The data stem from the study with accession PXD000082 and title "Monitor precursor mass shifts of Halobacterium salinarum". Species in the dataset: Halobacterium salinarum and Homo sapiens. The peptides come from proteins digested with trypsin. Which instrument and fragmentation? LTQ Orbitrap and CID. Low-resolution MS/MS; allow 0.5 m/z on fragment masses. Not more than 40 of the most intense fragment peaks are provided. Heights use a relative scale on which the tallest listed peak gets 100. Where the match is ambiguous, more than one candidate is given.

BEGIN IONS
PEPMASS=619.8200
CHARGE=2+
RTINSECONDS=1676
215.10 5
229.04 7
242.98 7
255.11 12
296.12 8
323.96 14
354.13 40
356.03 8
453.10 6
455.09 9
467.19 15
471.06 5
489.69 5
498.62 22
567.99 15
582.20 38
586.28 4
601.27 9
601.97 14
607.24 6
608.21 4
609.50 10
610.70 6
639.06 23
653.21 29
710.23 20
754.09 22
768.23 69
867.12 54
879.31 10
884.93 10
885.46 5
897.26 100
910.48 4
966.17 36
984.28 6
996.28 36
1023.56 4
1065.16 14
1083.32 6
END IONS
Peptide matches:
#1 ELVEDADLVVH [good, 90%]
Precursor mass error: +5.2 ppm
Cleavages seen: 9 of 10
Matched peaks:
255.11,y2
354.13,y3
467.19,y4
582.20,y5
653.21,y6
768.23,y7
897.26,y8
996.28,y9
498.62,y9++
242.98,b2
471.06,b4
586.28,b5
885.46,b8
984.28,b9
1083.32,b10
879.31,y8-H2O
489.69,y9-H2O++
323.96,b3-H2O
453.10,b4-H2O
639.06,b6-H2O
754.09,b7-H2O
215.10,a2